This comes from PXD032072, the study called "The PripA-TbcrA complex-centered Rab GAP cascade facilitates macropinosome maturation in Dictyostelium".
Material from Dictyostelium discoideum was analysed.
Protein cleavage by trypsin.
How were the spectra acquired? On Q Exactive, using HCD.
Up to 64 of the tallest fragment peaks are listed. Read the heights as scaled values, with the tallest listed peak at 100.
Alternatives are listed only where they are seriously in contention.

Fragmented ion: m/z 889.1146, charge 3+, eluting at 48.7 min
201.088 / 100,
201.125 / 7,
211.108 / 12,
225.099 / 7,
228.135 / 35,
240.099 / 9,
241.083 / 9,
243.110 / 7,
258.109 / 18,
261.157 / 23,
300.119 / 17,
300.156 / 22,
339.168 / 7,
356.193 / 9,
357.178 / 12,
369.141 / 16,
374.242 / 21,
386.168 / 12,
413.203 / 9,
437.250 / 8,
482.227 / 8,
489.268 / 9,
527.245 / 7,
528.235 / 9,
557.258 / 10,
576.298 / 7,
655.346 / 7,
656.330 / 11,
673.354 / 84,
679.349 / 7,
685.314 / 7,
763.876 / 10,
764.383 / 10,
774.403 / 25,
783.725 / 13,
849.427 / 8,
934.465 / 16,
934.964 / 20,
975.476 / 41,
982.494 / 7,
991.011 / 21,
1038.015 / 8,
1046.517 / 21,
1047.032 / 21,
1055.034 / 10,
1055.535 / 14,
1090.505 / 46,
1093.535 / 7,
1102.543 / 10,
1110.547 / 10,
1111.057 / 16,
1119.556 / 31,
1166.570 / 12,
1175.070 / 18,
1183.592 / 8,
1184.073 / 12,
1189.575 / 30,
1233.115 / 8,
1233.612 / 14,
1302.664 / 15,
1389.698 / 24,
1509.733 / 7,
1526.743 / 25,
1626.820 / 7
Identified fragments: 261.157: y2; 374.242: y3; 489.268: y4; 576.298: y5; 673.354: y6; 774.403: y7; 975.476: y9; 1090.505: y10; 1189.575: y11; 1302.664: y12; 1389.698: y13; 1526.743: y14; 763.876: y14 2+; 934.465: y17 2+; 991.011: y18 2+; 1055.034: y19 2+; 1119.556: y20 2+; 1183.592: y21 2+; 1233.115: y22 2+; 201.088: b2; 300.156: b3; 557.258: b5; 685.314: b6; 655.346: y6-H2O; 656.330: y6-NH3; 1509.733: y14-NH3; 982.494: y18-NH3 2+; 1046.517: y19-NH3 2+; 1110.547: y20-H2O 2+; 1175.070: y21-NH3 2+; 201.125: int SL; 225.099: int HS; 228.135: int VQ; 240.099: int QE-H2O; 243.110: int NQ; 258.109: int QE; 300.119: int PSD; 339.168: int EVQ-H2O; 356.193: int QLN; 357.178: int EVQ; 386.168: int QEQ; 413.203: int PSDL; 437.250: int VHSL; 527.245: int PSDLN; 764.383: y14 2+ iso1; 934.964: y17 2+ iso1; 1055.535: y19 2+ iso1; 1111.057: y20-H2O 2+ iso1; 1233.612: y22 2+ iso1
Ranked matches:
1. AEVQEQLNQVHSLVDSNTPSDLNK (very strong, 99%)
Theoretical neutral mass: 2664.2991 Da
Precursor mass error: +8.6 ppm
Share of listed intensity explained: 85%